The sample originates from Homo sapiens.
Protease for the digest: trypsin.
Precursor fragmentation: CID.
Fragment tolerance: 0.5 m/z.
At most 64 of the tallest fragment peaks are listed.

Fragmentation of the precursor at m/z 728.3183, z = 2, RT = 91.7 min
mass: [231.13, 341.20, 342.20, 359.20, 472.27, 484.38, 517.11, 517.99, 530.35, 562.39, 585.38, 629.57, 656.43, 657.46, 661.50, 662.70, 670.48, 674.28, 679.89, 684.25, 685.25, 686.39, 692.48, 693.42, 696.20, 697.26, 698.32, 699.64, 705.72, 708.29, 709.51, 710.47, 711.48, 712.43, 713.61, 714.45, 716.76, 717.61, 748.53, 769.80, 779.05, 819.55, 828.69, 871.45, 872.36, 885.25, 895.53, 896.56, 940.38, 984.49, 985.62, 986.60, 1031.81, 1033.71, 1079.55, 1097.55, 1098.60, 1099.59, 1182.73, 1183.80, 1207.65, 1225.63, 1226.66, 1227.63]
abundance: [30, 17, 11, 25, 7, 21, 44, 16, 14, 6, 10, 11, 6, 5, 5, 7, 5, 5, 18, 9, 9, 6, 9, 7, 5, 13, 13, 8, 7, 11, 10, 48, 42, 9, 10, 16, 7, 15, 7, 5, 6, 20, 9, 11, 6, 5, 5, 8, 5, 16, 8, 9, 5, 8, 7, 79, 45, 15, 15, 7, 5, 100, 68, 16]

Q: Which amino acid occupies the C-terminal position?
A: That is aspartate (D).

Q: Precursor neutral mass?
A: (m/z − 1.00728) × 2 = 1454.622 Da.

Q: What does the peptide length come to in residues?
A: The peptide is 13 residues long.

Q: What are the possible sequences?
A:
* GGETSEM(+15.99)YLIQPD [almost certain]

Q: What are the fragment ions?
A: 231.13 is y2 | 341.20 is y3-18 | 359.20 is y3 | 472.27 is y4 | 585.38 is y5 | 708.29 is b7 | 748.53 is y6 | 871.45 is b8 | 872.36 is b8 M+1 | 895.53 is y7 | 984.49 is b9 | 985.62 is b9 M+1 | 1079.55 is b10-18 | 1097.55 is b10 | 1098.60 is b10 M+1 | 1207.65 is b11-18 | 1225.63 is b11 | 1226.66 is b11 M+1